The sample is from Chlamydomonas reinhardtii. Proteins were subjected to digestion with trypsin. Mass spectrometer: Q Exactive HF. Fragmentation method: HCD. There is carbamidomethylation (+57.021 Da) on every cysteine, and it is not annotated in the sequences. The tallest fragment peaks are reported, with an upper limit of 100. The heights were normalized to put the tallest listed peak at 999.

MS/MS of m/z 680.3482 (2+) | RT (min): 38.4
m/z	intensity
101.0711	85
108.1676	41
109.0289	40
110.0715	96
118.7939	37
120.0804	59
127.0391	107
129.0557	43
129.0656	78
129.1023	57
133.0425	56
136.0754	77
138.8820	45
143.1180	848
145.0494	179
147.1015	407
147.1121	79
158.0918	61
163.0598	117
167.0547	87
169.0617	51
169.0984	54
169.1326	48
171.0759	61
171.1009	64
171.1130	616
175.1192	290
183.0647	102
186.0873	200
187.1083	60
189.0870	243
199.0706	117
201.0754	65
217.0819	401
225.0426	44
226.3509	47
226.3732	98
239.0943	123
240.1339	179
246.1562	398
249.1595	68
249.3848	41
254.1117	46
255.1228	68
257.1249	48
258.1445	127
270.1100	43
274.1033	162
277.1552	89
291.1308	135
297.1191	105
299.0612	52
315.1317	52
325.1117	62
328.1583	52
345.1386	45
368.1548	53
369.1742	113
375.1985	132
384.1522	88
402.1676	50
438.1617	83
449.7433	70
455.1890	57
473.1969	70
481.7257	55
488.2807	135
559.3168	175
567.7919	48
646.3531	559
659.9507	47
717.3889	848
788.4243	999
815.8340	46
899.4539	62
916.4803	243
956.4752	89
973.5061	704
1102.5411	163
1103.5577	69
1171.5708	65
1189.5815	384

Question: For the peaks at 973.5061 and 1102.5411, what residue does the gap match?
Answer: A residue mass of 129.0426, that of glutamate (E), matches the observed gap of 129.0350.

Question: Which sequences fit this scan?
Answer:
1. AVSEGQAASALEAR: very high

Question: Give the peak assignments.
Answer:
175.1192,y1
246.1562,y2
375.1985,y3
488.2807,y4
559.3168,y5
646.3531,y6
717.3889,y7
788.4243,y8
916.4803,y9
973.5061,y10
1102.5411,y11
1189.5815,y12
171.1130,b2
258.1445,b3
158.0918,y1-NH3
899.4539,y9-NH3
449.7433,y9-H2O++
956.4752,y10-NH3
1171.5708,y12-H2O
240.1339,b3-H2O
369.1742,b4-H2O
143.1180,a2
169.0984,VS-H2O internal
186.0873,GQ internal
187.1083,VS internal
189.0870,SE-CO internal
199.0706,SE-H2O internal
217.0819,SE internal
257.1249,GQA internal
274.1033,SEG internal
297.1191,EGQ-H2O internal
315.1317,EGQ internal
101.0711,Q immonium

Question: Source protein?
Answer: Uncharacterized protein (CHLRE_18g749797v5, A0A2K3CNK3), residues 310 to 323.

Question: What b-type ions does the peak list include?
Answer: b2 and b3.

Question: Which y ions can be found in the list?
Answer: y1, y2, y3, y4, y5, y6, y7, y8, y9, y10, y11 and y12.

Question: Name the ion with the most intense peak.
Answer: The ion y8 gives the peak at m/z 788.4243; it corresponds to the last 8 residues (AASALEAR), charge 1+.